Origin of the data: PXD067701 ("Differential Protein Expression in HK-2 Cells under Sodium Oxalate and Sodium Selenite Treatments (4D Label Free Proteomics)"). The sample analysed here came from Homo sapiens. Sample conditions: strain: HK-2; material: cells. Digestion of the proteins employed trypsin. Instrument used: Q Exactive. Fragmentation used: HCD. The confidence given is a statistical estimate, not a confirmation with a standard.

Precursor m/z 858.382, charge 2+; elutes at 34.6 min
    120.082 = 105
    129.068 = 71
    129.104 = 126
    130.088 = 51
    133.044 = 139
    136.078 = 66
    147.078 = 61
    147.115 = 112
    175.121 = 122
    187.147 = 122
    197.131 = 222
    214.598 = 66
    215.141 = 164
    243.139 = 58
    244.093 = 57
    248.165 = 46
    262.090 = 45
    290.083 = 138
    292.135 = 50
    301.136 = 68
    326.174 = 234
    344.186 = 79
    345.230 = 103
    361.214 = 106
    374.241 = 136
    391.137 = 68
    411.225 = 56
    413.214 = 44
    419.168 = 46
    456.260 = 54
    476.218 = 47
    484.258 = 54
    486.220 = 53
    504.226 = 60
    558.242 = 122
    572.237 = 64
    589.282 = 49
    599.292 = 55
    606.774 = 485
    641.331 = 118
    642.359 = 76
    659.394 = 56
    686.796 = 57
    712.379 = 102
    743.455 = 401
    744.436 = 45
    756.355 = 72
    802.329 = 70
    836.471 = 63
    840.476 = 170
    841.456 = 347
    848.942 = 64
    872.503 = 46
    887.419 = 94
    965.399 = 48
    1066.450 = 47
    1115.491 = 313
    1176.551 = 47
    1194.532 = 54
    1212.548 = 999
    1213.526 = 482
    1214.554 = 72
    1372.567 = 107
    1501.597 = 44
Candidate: LTEC[+57.0215]PPMMDTEYTK, probability 99%
PTMs: carbamidomethylation on C4; Elemental formula: C72H114N16O26S3; Share of listed intensity explained: 52%; Bond coverage: 9 of 13; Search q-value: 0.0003; From protein: Exportin-2 (CSE1L, P55060); Organism: Homo sapiens; Precursor neutral mass: 1714.749 Da; Cleavage: one end was not made by the enzyme; Residues whose order the peaks leave open: L1-T2, P6-M8, T10-E11
Fragment ions: 1212.55 (y10), 606.77 (y10^2), 1115.49 (y9), 326.17 (b3-H2O), 197.13 (b2-H2O), 215.14 (b2), 133.04 (immonium C(cam)), 290.08 (internal EC[+57.0215]), 129.10 (y1-H2O), 558.24 (y9^2), 187.15 (a2), 641.33 (y5), 147.12 (y1), 1372.57 (y11), 344.19 (b3), 756.36 (y6), 136.08 (immonium Y), 504.23 (b4), 686.80 (y11^2), 411.23 (y3), 1194.53 (y10-H2O), 130.09 (y1-NH3), 248.17 (y2), 262.09 (internal EC[+57.0215]-CO), 1501.60 (y12)